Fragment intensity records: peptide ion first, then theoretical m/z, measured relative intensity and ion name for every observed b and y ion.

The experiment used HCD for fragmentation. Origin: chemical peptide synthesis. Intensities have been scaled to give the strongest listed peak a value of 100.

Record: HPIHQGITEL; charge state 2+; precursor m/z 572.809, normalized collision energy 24
132.102, 4 [y1]
235.119, 9 [b2]
261.145, 9 [y2]
335.675, 5 [b6^2+]
348.203, 4 [b3]
362.192, 20 [y3]
392.217, 12 [b7^2+]
442.741, 25 [b8^2+]
485.262, 10 [b4]
504.280, 18 [y9^2+]
507.262, 100 [b9^2+]
532.298, 2 [y5]
613.320, 6 [b5]
660.356, 5 [y6]
670.342, 4 [b6]
783.426, 34 [b7]
797.415, 4 [y7]
884.474, 12 [b8]
910.499, 5 [y8]
1007.552, 22 [y9]
1013.516, 6 [b9]

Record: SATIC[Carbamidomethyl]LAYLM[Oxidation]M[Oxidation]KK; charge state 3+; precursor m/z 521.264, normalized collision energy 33
147.113, 12 [y1]
159.076, 66 [b2]
260.124, 19 [b3]
275.208, 4 [y2]
341.685, 6 [y5^2+]
373.208, 1 [b4]
422.243, 9 [y3]
423.217, 7 [y6^2+]
458.735, 12 [y7^2+]
515.277, 24 [y8^2+]
569.279, 19 [y4]
595.293, 100 [y9^2+]
651.835, 31 [y10^2+]
682.363, 26 [y5]
702.358, 35 [y11^2+]
737.877, 4 [y12^2+]
845.426, 35 [y6]
916.463, 43 [y7]
1029.547, 15 [y8]
1189.578, 16 [y9]

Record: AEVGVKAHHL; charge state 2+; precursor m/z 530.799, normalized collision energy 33
201.087, 100 [b2]
269.161, 65 [y2]
300.155, 8 [b3]
303.180, 4 [y5^2+]
352.714, 4 [y6^2+]
357.177, 21 [b4]
381.224, 25 [y7^2+]
406.220, 22 [y3]
430.759, 62 [y8^2+]
456.245, 11 [b5]
465.251, 15 [b9^2+]
477.257, 24 [y4]
495.280, 12 [y9^2+]
584.340, 2 [b6]
605.352, 43 [y5]
655.377, 13 [b7]
704.420, 13 [y6]
761.442, 82 [y7]
792.436, 59 [b8]
860.510, 38 [y8]
929.495, 2 [b9]
989.553, 1 [y9]

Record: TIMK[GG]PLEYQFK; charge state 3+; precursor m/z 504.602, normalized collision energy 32
147.113, 7 [y1]
215.139, 34 [b2]
294.181, 17 [y2]
294.662, 1 [b4^2+]
346.180, 3 [b3]
422.240, 8 [y3]
462.745, 10 [y7^2+]
583.814, 12 [y8^2+]
585.303, 28 [y4]
588.317, 5 [b4]
649.334, 7 [y9^2+]
685.370, 1 [b5]
714.346, 32 [y5]
827.430, 11 [y6]
924.483, 100 [y7]
1166.620, 2 [y8]

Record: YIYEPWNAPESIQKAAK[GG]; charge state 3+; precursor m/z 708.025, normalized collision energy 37
261.156, 70 [y1]
277.155, 100 [b2]
332.193, 46 [y2]
403.230, 27 [y3]
440.218, 24 [b3]
531.325, 61 [y4]
543.301, 15 [y9^2+]
569.261, 15 [b4]
578.820, 4 [y10^2+]
659.383, 33 [y5]
666.313, 7 [b5]
772.468, 15 [y6]
777.407, 4 [y13^2+]
852.393, 5 [b6]
859.500, 35 [y7]
966.436, 5 [b7]
988.542, 14 [y8]
1037.473, 3 [b8]
1085.595, 64 [y9]
1156.632, 16 [y10]
1270.675, 10 [y11]

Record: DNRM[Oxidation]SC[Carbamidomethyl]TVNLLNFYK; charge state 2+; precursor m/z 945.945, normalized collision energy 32
147.113, 43 [y1]
310.176, 100 [y2]
386.178, 7 [b3]
457.245, 72 [y3]
490.700, 9 [b8^2+]
547.721, 36 [b9^2+]
571.287, 84 [y4]
604.263, 89 [b10^2+]
620.246, 5 [b5]
660.805, 17 [b11^2+]
684.372, 40 [y5]
717.827, 13 [b12^2+]
791.361, 37 [b13^2+]
797.456, 18 [y6]
881.324, 6 [b7]
888.432, 84 [y14^2+]
911.499, 23 [y7]
980.392, 39 [b8]
1094.435, 34 [b9]
1207.519, 34 [b10]
1271.645, 6 [y10]
1320.604, 35 [b11]
1434.646, 20 [b12]